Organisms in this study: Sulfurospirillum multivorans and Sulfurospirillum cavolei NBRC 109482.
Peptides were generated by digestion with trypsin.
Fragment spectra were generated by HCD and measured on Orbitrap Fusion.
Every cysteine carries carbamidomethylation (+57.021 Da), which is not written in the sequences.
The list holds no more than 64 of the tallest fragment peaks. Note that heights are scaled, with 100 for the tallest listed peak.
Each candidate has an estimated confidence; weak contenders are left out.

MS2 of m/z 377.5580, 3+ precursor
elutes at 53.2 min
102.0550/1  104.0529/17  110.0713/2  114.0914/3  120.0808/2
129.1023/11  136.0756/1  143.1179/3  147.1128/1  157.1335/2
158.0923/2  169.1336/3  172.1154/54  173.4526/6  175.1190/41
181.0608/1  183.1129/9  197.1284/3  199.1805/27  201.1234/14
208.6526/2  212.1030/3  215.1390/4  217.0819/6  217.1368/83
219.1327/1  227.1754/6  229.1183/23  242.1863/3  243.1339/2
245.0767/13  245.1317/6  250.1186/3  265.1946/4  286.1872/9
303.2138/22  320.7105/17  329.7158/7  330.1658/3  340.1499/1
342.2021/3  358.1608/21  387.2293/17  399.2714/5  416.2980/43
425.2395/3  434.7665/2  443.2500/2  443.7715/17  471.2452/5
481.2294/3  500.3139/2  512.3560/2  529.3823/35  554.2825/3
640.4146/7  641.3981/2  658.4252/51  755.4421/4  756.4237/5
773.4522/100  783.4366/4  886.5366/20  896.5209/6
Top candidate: MILDEIIKR
Estimated confidence: almost certain
Alternatives: none
Modifications: none | Chemical formula: C50H91N13O14S | Monoisotopic mass: 1129.6529 Da | Intensity explained: 83% | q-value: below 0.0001 | Measured neutral mass: 1129.652 Da | Residues whose order the peaks leave open: none
Ion assignments: immonium E 102.0550, immonium M 104.0529, y1-NH3 158.0923, y1 175.1190, IL-CO internal 199.1805, LD-CO internal 201.1234, y3^2 208.6526, EI-CO internal 215.1390, DE-CO internal 217.0819, a2 217.1368, IL internal 227.1754, LD internal 229.1183, IK internal 242.1863, EI internal 243.1339, DE internal 245.0767, b2 245.1317, y4^2 265.1946, y2-NH3 286.1872, y2 303.2138, y5-H2O^2 320.7105, y5^2 329.7158, LDE-H2O internal 340.1499, ILD internal 342.2021, LDE internal 358.1608, y6^2 387.2293, y3-NH3 399.2714, y3 416.2980, y7-H2O^2 434.7665, y7^2 443.7715, ILDE internal 471.2452, y8^2 500.3139, y4-NH3 512.3560, y4 529.3823, y5-H2O 640.4146, y5-NH3 641.3981, y5 658.4252, y6-H2O 755.4421, y6-NH3 756.4237, y6 773.4522, y7 886.5366